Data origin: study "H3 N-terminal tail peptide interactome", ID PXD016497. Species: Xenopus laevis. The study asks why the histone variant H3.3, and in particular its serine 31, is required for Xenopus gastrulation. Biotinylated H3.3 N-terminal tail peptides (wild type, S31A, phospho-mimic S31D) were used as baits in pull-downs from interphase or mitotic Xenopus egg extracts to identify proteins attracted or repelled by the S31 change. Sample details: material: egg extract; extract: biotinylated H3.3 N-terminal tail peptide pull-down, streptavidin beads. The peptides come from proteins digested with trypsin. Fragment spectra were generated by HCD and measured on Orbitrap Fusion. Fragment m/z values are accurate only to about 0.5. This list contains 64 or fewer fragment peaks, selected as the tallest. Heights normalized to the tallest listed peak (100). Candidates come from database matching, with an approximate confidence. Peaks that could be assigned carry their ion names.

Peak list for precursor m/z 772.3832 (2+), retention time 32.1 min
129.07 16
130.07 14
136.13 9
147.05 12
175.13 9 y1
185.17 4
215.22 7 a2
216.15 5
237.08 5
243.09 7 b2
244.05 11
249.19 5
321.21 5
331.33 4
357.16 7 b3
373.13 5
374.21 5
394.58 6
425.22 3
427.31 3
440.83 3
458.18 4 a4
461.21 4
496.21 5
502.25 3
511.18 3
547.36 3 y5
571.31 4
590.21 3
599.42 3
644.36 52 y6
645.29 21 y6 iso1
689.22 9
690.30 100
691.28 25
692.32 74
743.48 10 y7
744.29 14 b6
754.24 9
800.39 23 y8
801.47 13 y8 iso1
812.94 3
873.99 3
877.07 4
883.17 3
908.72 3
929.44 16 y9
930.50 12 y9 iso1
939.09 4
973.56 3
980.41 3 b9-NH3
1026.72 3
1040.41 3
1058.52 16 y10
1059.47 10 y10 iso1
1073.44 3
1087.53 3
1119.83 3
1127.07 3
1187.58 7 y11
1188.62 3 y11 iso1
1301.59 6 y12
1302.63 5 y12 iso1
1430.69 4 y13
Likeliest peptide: LENEEEGVPSTAIR (confidence 0.99)
Modifications: none; Molecular formula: C64H106N18O26; Monoisotopic mass: 1542.7526 Da; Error: -0.5 ppm; Order taken from the database: S10-I13